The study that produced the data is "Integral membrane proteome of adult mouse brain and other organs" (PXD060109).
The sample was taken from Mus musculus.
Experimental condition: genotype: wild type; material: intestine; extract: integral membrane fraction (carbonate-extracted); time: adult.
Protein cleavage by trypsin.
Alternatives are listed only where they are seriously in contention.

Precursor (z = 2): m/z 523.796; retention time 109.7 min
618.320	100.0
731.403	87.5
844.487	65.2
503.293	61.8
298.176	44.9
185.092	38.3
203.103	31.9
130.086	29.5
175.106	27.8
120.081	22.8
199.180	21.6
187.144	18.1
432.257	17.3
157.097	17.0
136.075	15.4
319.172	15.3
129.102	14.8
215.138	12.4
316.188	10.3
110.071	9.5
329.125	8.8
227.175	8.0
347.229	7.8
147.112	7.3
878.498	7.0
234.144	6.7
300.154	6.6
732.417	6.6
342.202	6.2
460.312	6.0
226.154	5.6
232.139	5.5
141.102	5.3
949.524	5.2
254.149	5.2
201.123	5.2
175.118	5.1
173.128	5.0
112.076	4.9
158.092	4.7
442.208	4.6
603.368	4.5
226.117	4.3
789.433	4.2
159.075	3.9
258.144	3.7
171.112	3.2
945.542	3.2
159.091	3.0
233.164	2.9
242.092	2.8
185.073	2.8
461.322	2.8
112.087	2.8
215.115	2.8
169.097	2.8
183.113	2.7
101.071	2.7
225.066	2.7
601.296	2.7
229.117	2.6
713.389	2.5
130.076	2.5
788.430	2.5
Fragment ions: 175.118 y1, 232.139 y2, 319.172 y3, 432.257 y4, 503.293 y5, 618.320 y6, 731.403 y7, 844.487 y8, 945.542 y9, 203.103 b2, 316.188 b3, 158.092 y1-NH3, 215.115 y2-NH3, 601.296 y6-NH3, 713.389 y7-H2O, 185.092 b2-H2O, 298.176 b3-H2O, 175.106 a2, 173.128 internal IS-CO, 183.113 internal IS-H2O, 187.144 internal TL-CO, 199.180 internal LL-CO, 201.123 internal IS, 215.138 internal TL, 227.175 internal LL, 229.117 internal LD, 258.144 internal ISG, 300.154 internal LDA, 342.202 internal LLD, 112.087 Imm-R-NH3
Rank 1: TTLLDAISGR (prob. 99%)
Calculated mass: 1045.5768 Da; Cleavages seen: 9 of 9; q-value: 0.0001; From protein: ATP-binding cassette sub-family G member 5 (Abcg5, Q99PE8); Neutral mass: 1045.577 Da; Residues the ladder does not order: none